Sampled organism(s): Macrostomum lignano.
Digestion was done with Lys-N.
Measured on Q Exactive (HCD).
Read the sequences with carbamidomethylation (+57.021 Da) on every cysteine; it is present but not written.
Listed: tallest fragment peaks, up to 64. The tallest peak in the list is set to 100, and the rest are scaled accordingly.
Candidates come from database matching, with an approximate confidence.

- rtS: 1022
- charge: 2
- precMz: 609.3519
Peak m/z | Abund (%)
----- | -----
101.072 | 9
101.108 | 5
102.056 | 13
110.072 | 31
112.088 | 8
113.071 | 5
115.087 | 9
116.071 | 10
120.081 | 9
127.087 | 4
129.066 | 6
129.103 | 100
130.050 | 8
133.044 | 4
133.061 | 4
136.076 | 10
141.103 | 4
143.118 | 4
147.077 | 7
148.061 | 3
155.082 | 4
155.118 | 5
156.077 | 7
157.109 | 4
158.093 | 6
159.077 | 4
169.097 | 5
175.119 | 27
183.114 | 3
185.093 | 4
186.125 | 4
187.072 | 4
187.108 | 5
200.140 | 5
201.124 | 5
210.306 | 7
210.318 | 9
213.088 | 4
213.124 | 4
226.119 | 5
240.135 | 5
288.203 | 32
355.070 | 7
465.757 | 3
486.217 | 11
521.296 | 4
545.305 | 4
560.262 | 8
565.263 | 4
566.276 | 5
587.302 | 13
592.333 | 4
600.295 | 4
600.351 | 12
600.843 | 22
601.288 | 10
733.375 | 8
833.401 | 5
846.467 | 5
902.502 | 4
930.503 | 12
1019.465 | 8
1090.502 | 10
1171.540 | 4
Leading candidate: KSRSTIQELR, probability 0.90
Modified residues: none
Elemental formula: C50H92N18O17
Calculated monoisotopic mass: 1216.6888 Da
Error: +0.4 ppm
Share of listed intensity explained: 29%
Backbone bonds with an ion: 4 of 9
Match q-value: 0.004
Measured neutral mass: 1216.689 Da
Order not shown by the fragments: K1-R3, S4-I6, Q7-E8
Ions assigned: y2 = 288.203; y1 = 175.119; p-17^2+ = 600.843; E immonium = 102.056; b8 = 930.503; p-18^2+ = 600.351; Q immonium = 101.072; R-17 immonium = 112.088; y1-17 = 158.093; a1 = 101.108; y7 = 846.467; a8 = 902.502; y1-18 = 157.109; y4 = 545.305; b8^2+ = 465.757